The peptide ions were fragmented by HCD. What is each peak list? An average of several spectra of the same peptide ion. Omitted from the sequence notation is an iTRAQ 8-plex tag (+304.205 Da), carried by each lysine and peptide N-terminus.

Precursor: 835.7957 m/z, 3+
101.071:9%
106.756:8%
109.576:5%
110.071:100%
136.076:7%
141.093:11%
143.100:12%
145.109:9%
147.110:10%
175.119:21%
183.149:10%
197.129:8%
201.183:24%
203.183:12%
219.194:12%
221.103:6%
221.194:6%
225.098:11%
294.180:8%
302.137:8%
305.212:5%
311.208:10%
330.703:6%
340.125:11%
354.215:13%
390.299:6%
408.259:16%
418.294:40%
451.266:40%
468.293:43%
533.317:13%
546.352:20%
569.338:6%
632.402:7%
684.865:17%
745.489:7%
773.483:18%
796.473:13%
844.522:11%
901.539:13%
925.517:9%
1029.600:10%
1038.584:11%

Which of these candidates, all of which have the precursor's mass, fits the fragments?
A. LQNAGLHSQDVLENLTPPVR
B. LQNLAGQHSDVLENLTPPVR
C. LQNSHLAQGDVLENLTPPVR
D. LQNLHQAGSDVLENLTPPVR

Candidate B. Compare the matched b and y ions: 10 for A, 13 for B, 9 for C and 10 for D.

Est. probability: 99%
Fragment annotation: imm. H = 110.071 | y4 = 468.293 | b1 = 418.294 | y4-NH3 = 451.266 | y1 = 175.119 | b2 = 546.352 | b4 = 773.483 | b10(2+) = 684.865 | b6 = 901.539 | y3-NH3 = 354.215 | y7 = 796.473 | internal HSD = 340.125 | b5 = 844.522 | y9 = 1038.584 | internal HS = 225.098 | b7 = 1029.600 | imm. Q = 101.071 | y8 = 925.517 | internal PV = 197.129 | internal PPV = 294.180 | internal SDV = 302.137 | a4 = 745.489 | a3 = 632.402 | y5 = 569.338 | a1 = 390.299 | tag ion = 305.212